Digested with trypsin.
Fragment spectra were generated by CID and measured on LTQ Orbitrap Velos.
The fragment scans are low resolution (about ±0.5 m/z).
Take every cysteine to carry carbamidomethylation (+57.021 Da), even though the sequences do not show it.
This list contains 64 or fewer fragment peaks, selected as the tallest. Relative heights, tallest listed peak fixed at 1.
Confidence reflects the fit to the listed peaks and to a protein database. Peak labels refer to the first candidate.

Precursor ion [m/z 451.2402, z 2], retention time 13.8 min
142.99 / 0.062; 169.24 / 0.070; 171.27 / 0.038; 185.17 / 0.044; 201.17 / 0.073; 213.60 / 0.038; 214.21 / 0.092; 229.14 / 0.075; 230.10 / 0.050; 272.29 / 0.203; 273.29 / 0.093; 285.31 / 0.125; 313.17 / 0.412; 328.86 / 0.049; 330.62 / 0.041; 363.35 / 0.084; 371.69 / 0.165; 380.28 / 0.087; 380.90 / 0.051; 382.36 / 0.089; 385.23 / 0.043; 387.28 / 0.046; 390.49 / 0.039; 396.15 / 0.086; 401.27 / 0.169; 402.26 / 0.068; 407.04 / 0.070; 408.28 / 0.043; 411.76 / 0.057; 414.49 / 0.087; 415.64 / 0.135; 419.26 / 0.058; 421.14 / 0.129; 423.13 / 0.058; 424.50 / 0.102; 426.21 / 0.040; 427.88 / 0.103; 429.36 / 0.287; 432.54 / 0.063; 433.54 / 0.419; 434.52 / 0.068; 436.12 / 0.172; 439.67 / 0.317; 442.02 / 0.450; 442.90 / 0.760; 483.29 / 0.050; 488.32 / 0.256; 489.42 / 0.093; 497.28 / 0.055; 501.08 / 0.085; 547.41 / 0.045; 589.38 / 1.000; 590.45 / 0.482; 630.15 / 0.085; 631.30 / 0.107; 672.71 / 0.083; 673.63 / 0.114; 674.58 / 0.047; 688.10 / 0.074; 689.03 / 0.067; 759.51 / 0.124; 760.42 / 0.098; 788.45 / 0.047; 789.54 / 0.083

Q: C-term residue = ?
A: R, that is, arginine.

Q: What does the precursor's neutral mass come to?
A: The m/z less the proton mass (1.00728), all multiplied by 2, is 900.466 Da.

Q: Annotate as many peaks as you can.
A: y2 (272.29), y3 (401.27), y4 (488.32), y5 (589.38), y7 (759.51), y7²⁺ (380.28), b3 (214.21), b4 (313.17), b6-H2O (483.29), a4 (285.31), p-H2O²⁺ (442.02), y4+i (489.42), y5+i (590.45)

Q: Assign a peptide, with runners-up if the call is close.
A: AAAVTSEPR (99%)